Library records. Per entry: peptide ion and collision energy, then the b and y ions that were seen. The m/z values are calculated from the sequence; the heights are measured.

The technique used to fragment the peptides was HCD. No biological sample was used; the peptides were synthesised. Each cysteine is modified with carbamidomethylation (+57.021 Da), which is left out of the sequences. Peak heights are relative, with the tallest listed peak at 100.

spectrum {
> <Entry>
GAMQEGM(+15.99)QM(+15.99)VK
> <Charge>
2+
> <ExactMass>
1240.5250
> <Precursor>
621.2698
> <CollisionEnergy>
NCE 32
|mz|Intensity|assignment|
|---:|---:|---:|
|1113.474|5|y_9|
|982.433|36|y_8|
|854.375|96|y_7|
|725.332|100|y_6|
|668.311|10|y_5|
|592.759|1|y_10^2|
|557.240|21|y_9^2|
|521.275|16|y_4|
|517.208|11|b_5|
|491.720|16|y_8^2|
|393.217|20|y_3|
|388.165|9|b_4|
|363.170|4|y_6^2|
|260.106|90|b_3|
|246.181|15|y_2|
|147.113|35|y_1|
|129.066|8|b_2|
}

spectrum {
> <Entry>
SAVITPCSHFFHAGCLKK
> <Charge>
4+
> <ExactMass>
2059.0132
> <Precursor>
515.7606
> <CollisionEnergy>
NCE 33
|mz|Intensity|assignment|
|---:|---:|---:|
|1331.668|2|y_11|
|1244.636|2|y_10|
|1107.577|5|y_9|
|960.508|7|y_8|
|901.945|2|y_15^2|
|845.403|27|y_14^2|
|813.440|9|y_7|
|794.879|88|y_13^2|
|746.353|25|y_12^2|
|676.381|16|y_6|
|666.338|18|y_11^2|
|622.821|6|y_10^2|
|605.344|10|y_5|
|563.938|43|y_14^3|
|554.292|5|y_9^2|
|548.323|2|y_4|
|530.255|100|y_13^3|
|497.904|5|y_12^3|
|480.758|4|y_8^2|
|407.224|8|y_7^2|
|388.292|2|y_3|
|371.229|2|b_4|
|338.694|1|y_6^2|
|275.208|7|y_2|
|258.145|27|b_3|
|159.076|64|b_2|
|147.113|18|y_1|
}

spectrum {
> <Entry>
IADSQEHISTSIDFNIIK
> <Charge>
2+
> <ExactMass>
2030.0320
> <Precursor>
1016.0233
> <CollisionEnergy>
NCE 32
|mz|Intensity|assignment|
|---:|---:|---:|
|1771.850|16|b_16|
|1658.766|40|b_15|
|1544.723|15|b_14|
|1516.801|15|y_13|
|1397.654|54|b_13|
|1387.758|39|y_12|
|1282.627|14|b_12|
|1250.699|44|y_11|
|1169.543|20|b_11|
|1137.615|100|y_10|
|1082.511|11|b_10|
|1050.583|16|y_9|
|981.464|25|b_9|
|959.481|13|y_17^2|
|949.535|18|y_8|
|923.963|12|y_16^2|
|894.432|66|b_8|
|886.429|15|b_16^2|
|866.449|36|y_15^2|
|862.503|12|y_7|
|829.886|20|b_15^2|
|781.348|88|b_7|
|772.865|9|b_14^2|
|749.419|17|y_6|
|699.331|70|b_13^2|
|694.383|18|y_12^2|
|644.289|19|b_6|
|634.392|35|y_5|
|515.246|11|b_5|
|487.324|20|y_4|
|387.187|8|b_4|
|373.281|16|y_3|
|300.155|15|b_3|
|260.197|67|y_2|
|185.128|16|b_2|
|147.113|53|y_1|
}

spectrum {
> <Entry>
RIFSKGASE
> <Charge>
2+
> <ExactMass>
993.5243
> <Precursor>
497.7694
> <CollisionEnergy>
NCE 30
|mz|Intensity|assignment|
|---:|---:|---:|
|847.478|7|b_8|
|760.446|60|b_7|
|689.409|21|b_6|
|632.388|52|b_5|
|578.278|10|y_6|
|504.293|26|b_4|
|491.246|13|y_5|
|424.243|41|b_8^2|
|417.261|18|b_3|
|380.727|46|b_7^2|
|363.151|9|y_4|
|345.208|8|b_6^2|
|270.192|11|b_2|
|235.092|100|y_2|
|148.060|39|y_1|
}

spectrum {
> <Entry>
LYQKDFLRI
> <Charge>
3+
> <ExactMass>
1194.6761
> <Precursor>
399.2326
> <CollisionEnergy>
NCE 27
|mz|Intensity|assignment|
|---:|---:|---:|
|919.536|9|y_7|
|791.477|100|y_6|
|663.382|95|y_5|
|648.335|1|b_5|
|548.355|50|y_4|
|541.803|88|y_8^2|
|532.798|4|b_8^2|
|460.272|15|y_7^2|
|401.287|28|y_3|
|396.242|20|y_6^2|
|288.203|20|y_2|
|277.155|5|b_2|
|132.102|2|y_1|
}

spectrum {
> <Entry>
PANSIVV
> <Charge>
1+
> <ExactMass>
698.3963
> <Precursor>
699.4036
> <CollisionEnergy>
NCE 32
|mz|Intensity|assignment|
|---:|---:|---:|
|582.325|22|b_6|
|483.256|40|b_5|
|370.172|100|b_4|
|283.140|79|b_3|
|217.155|4|y_2|
|169.097|28|b_2|
}